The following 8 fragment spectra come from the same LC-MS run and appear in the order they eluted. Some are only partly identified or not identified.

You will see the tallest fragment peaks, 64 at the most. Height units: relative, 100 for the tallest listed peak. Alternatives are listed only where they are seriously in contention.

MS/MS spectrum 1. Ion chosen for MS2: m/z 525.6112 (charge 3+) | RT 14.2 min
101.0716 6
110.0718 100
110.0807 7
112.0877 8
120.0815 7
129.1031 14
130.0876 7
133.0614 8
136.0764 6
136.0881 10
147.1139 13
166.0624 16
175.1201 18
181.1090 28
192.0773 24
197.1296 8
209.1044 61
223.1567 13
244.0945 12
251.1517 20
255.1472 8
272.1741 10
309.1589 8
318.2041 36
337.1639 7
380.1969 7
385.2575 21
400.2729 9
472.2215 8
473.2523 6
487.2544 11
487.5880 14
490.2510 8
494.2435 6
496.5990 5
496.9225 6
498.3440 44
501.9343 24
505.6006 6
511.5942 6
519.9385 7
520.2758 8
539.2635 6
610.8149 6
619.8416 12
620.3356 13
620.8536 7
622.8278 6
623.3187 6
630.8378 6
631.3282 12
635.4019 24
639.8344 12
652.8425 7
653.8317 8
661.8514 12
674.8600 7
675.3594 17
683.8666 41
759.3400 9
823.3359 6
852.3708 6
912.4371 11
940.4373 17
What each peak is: 175.1201 [y1+ +R] | 272.1741 [y2+ +P] | 385.2575 [y3+ +L] | 498.3440 [y4+ +L] | 635.4019 [y5+ +H] | 318.2041 [y5++] | 619.8416 [y10++] | 683.8666 [y11++ +Q] | 501.9343 [y12+++ +H] | 209.1044 [b2+ +AH] | 337.1639 [b3+ +Q] | 940.4373 [b8+] | 255.1472 [y2-NH3+] | 674.8600 [y11-H2O++] | 675.3594 [y11-NH3++] | 181.1090 [a2+] | 912.4371 [a8+] | 519.9385 [precursor-NH3+++] | 223.1567 [int HL-CO] | 251.1517 [int HL] | 101.0716 [imm. Q] | 110.0718 [imm. H] | 112.0877 [imm. R-NH3] | 520.2758 [precursor-NH3+++ 13C]
Likeliest peptide: AHQTELTHHLLPR + a sodium ion in place of a proton (+21.982 Da) (site open) (confidence 0.90)
Species: Saccharomyces cerevisiae | Neutral mass: 1573.812 Da

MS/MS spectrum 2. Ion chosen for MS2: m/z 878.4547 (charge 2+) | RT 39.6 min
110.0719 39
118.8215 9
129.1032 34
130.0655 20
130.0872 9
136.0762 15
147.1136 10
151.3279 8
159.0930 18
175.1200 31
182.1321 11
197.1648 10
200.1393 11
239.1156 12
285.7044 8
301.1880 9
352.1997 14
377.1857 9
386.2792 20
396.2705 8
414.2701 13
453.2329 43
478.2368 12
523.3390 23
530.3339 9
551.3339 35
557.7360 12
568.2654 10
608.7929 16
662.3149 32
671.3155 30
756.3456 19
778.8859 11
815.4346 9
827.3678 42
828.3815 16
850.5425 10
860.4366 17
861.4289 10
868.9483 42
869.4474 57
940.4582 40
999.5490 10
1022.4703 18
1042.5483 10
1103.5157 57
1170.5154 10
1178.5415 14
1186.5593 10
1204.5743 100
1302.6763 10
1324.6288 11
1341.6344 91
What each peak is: 175.1200 [y1+ +R] | 453.2329 [y3+ +MF] | 568.2654 [y4+ +D] | 756.3456 [y6+ +TS] | 827.3678 [y7+ +A] | 940.4582 [y8+ +L] | 1103.5157 [y9+ +Y] | 1204.5743 [y10+ +T] | 1341.6344 [y11+ +H] | 671.3155 [y11++] | 200.1393 [b2+ +KA] | 301.1880 [b3+ +T] | 414.2701 [b4+ +I] | 551.3339 [b5+ +H] | 815.4346 [b7+ +TY] | 999.5490 [b9+ +LA] | 1302.6763 [b12+ +TSD] | 1186.5593 [y10-H2O+] | 662.3149 [y11-H2O++] | 182.1321 [b2-H2O+] | 386.2792 [a4+] | 523.3390 [a5+] | 868.9483 [precursor-H2O++] | 869.4474 [precursor-NH3++] | 239.1156 [int HT] | 352.1997 [int TIH] | 110.0719 [imm. H] | 136.0762 [imm. Y]
Likeliest peptide: KATIHTYLATSDMFR isolated at M+1 (confidence 0.99)
Molecular formula: C78H123N21O23S | Share of listed intensity explained: 72% | Bond coverage: 11 of 14 | Species: Saccharomyces cerevisiae | Neutral mass: 1754.895 Da (M+1 peak) | Residues whose order the peaks leave open: K1-A2, T10-S11, M13-F14

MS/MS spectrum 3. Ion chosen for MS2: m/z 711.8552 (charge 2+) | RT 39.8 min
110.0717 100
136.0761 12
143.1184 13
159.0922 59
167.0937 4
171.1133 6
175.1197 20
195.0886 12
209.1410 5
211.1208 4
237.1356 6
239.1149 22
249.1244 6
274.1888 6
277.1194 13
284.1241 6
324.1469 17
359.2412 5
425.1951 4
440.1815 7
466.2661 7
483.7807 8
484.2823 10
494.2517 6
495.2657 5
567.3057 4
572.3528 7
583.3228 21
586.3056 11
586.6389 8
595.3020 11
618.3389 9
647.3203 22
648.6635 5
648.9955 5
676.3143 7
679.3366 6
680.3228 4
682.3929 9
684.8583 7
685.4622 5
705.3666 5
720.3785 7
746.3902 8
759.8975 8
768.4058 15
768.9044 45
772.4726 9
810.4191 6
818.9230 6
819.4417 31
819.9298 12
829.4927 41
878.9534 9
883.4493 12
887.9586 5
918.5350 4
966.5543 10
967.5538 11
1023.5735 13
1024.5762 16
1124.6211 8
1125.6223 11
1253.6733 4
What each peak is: 175.1197 [y1+ +R] | 274.1888 [y2+ +V] | 647.3203 [y5+ +PM[+15.9949]E] | 746.3902 [y6+ +V] | 883.4493 [y7+ +H] | 277.1194 [b2+ +EF] | 440.1815 [b3+ +Y] | 676.3143 [b5+ +VH] | 583.3228 [y5-CH4SO+] | 682.3929 [y6-CH4SO+] | 249.1244 [a2+] | 110.0717 [imm. H] | 136.0761 [imm. Y]
Likeliest peptide: EFYVHVPM[+15.9949]EVR isolated at M+1 (confidence 0.80)
Neutral mass: 1421.696 Da (M+1 peak)

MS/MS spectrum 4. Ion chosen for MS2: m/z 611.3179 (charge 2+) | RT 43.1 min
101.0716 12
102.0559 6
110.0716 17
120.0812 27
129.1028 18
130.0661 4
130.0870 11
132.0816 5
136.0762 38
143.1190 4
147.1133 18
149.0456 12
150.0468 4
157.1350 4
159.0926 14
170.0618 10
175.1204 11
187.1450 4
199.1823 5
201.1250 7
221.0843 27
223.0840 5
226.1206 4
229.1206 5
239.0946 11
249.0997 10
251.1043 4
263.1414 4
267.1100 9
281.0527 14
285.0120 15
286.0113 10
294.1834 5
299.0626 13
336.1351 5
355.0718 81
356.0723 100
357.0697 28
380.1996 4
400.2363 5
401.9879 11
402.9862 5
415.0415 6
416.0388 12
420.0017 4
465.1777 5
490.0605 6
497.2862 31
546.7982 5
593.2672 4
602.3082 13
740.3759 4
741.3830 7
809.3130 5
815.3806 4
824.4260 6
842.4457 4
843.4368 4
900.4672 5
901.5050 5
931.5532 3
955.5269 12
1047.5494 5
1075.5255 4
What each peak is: 147.1133 [y1+ +K] | 294.1834 [y2+ +F] | 842.4457 [y7+] | 955.5269 [y8+ +L] | 546.7982 [y9++ +H] | 267.1100 [b2+ +EH] | 380.1996 [b3+ +L] | 815.3806 [b7+] | 1075.5255 [b9+ +IF] | 129.1028 [y1-H2O+] | 130.0870 [y1-NH3+] | 824.4260 [y7-H2O+] | 249.0997 [b2-H2O+] | 102.0559 [a1+] | 602.3082 [precursor-H2O++] | 110.0716 [imm. H] | 120.0812 [imm. F]
Likeliest peptide: EHLENLGIFK with a sodium ion in place of a proton (+21.982 Da); the site is not settled (confidence 0.90)
Species: Saccharomyces cerevisiae | Neutral mass: 1220.621 Da

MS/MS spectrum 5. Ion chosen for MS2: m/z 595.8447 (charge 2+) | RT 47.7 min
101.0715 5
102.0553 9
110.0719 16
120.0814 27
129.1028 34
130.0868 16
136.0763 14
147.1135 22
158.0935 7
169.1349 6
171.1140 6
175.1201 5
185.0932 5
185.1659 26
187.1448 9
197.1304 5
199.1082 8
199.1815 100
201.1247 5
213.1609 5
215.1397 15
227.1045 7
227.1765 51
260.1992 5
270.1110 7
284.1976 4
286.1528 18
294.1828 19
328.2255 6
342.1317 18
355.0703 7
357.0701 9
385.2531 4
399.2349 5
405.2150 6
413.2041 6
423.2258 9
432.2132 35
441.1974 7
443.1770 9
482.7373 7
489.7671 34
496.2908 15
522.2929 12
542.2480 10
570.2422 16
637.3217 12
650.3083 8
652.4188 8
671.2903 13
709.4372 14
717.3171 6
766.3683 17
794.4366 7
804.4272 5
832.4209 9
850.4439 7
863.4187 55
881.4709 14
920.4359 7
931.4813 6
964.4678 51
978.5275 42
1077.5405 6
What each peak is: 147.1135 [y1+ +K] | 260.1992 [y2+ +L] | 794.4366 [y7+] | 881.4709 [y8+ +S] | 978.5275 [y9+ +P] | 489.7671 [y9++] | 213.1609 [b2+ +VL] | 832.4209 [b8+] | 931.4813 [b9+ +V] | 129.1028 [y1-H2O+] | 130.0868 [y1-NH3+] | 185.1659 [a2+] | 804.4272 [a8+]
Likeliest peptide: VLPSIGNEVLK, carrying a sodium ion in place of a proton (+21.982 Da) at an undetermined site (confidence 0.90)
Species: Saccharomyces cerevisiae | Neutral mass: 1189.675 Da

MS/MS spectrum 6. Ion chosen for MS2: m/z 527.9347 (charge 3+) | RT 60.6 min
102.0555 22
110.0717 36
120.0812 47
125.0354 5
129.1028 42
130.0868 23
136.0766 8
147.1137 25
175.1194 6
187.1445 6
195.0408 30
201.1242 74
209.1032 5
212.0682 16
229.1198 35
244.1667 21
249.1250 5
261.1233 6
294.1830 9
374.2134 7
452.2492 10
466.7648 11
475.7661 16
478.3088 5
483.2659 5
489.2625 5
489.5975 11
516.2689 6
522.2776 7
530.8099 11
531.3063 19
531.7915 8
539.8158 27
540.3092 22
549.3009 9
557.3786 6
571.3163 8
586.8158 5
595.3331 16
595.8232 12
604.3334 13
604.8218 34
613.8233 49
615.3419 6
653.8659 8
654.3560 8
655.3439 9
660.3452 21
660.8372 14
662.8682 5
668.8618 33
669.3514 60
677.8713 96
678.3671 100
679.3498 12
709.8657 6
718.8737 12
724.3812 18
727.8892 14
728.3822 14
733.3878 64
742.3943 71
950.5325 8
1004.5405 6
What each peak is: 147.1137 [y1+ +K] | 294.1830 [y2+ +F] | 478.3088 [y4+ +LA] | 571.3163 [y9++] | 212.0682 [b2+ +N[-17.0265]N] | 129.1028 [y1-H2O+] | 130.0868 [y1-NH3+] | 195.0408 [b2-NH3+] | 102.0555 [imm. E] | 110.0717 [imm. H] | 120.0812 [imm. F]
Likeliest peptide: N[-17.0265]NGTAHFLEHLAFK (confidence 0.20); NN[-17.0265]GTAHFLEHLAFK (confidence 0.20)
Positional isomers that this scan does not fully resolve.
Neutral mass: 1580.782 Da

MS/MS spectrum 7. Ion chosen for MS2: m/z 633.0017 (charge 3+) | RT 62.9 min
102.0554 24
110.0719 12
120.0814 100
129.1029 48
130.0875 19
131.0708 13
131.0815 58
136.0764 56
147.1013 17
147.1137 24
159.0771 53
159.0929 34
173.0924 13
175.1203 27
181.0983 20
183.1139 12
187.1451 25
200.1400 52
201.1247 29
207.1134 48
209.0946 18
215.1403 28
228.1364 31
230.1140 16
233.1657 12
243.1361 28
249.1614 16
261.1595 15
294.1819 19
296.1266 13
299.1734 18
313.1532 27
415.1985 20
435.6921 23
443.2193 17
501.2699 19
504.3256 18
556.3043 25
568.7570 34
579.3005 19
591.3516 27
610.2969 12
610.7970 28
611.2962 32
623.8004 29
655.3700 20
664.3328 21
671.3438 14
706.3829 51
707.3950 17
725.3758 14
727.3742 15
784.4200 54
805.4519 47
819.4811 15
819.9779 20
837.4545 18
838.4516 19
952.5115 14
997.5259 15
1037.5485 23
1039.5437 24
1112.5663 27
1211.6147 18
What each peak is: 175.1203 [y1+ +R] | 443.2193 [y3+ +MH] | 556.3043 [y4+ +I] | 655.3700 [y5+ +V] | 784.4200 [y6+ +E] | 997.5259 [y8+ +NV] | 1112.5663 [y9+ +N[+0.9840]] | 1211.6147 [y10+ +V] | 727.3742 [y12++ +LE] | 159.0771 [b2+ +SA] | 230.1140 [b3+ +A] | 313.1532 [b4-H2O+] | 131.0815 [a2+] | 102.0554 [imm. E] | 110.0719 [imm. H]
Likeliest peptide: SAATILEVN[+0.9840]NVEVIMHR (confidence 0.95)
Molecular formula: C81H137N23O27S | Share of listed intensity explained: 24% | Bond coverage: 11 of 16 | Species: Saccharomyces cerevisiae | Neutral mass: 1895.983 Da | Residues whose order the peaks leave open: S1-A2, T4-I5, L6-E7, N10-V11, M15-H16

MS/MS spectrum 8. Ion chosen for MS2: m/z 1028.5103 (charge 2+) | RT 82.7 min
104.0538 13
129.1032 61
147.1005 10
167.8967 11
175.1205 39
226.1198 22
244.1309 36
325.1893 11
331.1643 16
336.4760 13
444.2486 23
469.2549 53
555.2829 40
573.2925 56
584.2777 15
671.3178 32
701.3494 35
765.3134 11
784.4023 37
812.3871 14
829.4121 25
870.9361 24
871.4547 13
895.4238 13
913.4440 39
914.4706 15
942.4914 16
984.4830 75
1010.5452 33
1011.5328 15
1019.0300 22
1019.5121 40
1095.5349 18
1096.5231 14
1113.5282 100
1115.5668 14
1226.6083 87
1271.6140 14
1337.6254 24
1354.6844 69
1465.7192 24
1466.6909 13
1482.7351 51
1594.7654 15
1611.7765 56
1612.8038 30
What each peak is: 175.1205 [y1+ +R] | 469.2549 [y3+ +FF] | 584.2777 [y4+ +D] | 671.3178 [y5+ +S] | 784.4023 [y6+ +L] | 913.4440 [y7+ +E] | 984.4830 [y8+ +A] | 1113.5282 [y9+ +E] | 1226.6083 [y10+ +L] | 1354.6844 [y11+ +Q] | 1482.7351 [y12+ +Q] | 1611.7765 [y13+ +E] | 444.2486 [b4+] | 573.2925 [b5+ +E] | 701.3494 [b6+ +Q] | 829.4121 [b7+ +Q] | 942.4914 [b8+ +L] | 1271.6140 [b11+ +EAE] | 895.4238 [y7-H2O+] | 1337.6254 [y11-NH3+] | 1465.7192 [y12-NH3+] | 1594.7654 [y13-NH3+] | 555.2829 [b5-H2O+] | 812.3871 [b7-NH3+] | 1019.5121 [precursor-NH3++] | 244.1309 [int DK] | 331.1643 [int SDK]
Likeliest peptide: LSDKEQQLEAELSDFFR isolated at M+1 (confidence 0.99)
Molecular formula: C90H139N23O32 | Share of listed intensity explained: 74% | Bond coverage: 12 of 16 | Species: Saccharomyces cerevisiae | Neutral mass: 2055.006 Da (M+1 peak) | Residues whose order the peaks leave open: L1-K4

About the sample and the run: The sample was sourced from Saccharomyces cerevisiae. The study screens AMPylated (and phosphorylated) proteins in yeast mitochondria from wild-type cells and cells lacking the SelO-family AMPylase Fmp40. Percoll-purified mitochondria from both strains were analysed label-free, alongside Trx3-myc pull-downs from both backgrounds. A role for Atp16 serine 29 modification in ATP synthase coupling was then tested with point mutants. The sample: material: mitochondria; genotype: fmp40 deletion; method: Orbitrap Exploris 480, DDA positive mode. Protease used: trypsin. Fragmentation = HCD.